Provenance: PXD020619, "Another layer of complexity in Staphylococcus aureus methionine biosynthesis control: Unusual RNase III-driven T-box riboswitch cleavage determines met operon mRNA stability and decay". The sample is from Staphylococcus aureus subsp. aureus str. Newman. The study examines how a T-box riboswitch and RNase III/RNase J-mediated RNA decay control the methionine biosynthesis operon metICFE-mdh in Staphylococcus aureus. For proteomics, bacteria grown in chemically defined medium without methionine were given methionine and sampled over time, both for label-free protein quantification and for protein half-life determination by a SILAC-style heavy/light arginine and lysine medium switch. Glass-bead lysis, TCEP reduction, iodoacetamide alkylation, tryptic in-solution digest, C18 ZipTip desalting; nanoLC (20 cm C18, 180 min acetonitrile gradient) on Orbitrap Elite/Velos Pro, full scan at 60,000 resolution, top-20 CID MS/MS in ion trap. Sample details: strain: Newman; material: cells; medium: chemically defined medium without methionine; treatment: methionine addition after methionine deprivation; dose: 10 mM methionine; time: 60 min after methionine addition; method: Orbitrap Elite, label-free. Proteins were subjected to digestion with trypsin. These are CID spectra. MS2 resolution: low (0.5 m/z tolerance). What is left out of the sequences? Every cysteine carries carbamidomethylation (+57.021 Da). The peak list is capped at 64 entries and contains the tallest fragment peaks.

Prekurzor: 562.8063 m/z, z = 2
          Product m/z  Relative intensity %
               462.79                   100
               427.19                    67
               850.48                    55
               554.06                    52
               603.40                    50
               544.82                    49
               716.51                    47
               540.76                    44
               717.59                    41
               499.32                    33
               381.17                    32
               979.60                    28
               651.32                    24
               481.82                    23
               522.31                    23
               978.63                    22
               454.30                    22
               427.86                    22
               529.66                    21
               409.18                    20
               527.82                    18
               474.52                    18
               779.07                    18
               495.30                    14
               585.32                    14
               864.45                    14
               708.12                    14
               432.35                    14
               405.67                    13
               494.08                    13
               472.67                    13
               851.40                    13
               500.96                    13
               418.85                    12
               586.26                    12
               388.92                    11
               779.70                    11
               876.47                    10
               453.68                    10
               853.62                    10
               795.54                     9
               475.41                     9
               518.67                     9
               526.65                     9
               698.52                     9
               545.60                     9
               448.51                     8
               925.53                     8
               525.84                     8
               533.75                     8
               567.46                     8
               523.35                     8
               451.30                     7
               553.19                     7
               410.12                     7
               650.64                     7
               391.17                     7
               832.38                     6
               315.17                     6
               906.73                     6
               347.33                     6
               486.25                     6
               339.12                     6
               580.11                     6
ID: AQ[Deamidated]AHIEAGAKK - 95%
Modified residues: deamidation on Q2
Chemical formula: C48H81N15O16
Theoretical neutral mass: 1123.5986 Da
Precursor error: -0.5 ppm
Share of listed intensity explained: 42%
Bond coverage: 7 of 10
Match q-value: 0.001
Order not fixed by the main ion series: A1-Q2, A7-A9
Peaks accounted for:
603.40,y6
716.51,y7
853.62,y8
427.19,y8²⁺
462.79,y9²⁺
409.18,b4
522.31,b5
651.32,b6
850.48,b9
978.63,b10
391.17,b4-H2O
832.38,b9-H2O
554.06,prec-H2O²⁺
410.12,b4 M+1
523.35,b5 M+1
851.40,b9 M+1